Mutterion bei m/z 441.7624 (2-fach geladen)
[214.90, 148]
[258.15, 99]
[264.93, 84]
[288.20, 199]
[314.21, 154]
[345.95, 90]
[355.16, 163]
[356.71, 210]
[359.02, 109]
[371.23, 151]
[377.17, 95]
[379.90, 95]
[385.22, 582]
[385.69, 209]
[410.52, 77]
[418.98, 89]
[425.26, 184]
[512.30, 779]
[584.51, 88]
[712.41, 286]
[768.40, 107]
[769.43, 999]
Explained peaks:
mz,ion
258.15,internal GK[Lactyl]
288.20,y2
356.71,y5++
371.23,b3
385.22,y6++
425.26,y3
512.30,y4
712.41,y5
769.43,y6
Ranked matches: {"LGK[Lactyl]SHIR": 0.70, "LGK[Lactyl]SHLR": 0.05, "something else": 0.25}
Observed mass: 881.510 Da

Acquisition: This sample is of Homo sapiens origin. Sample conditions: strain: HepG2; material: cells; health: hepatoblastoma; genotype: wild type; extract: lysine lactylation peptide enrichment (pan anti-Kla). For digestion, trypsin was used. Tandem mass spectra were obtained on Q Exactive HF by means of HCD fragmentation.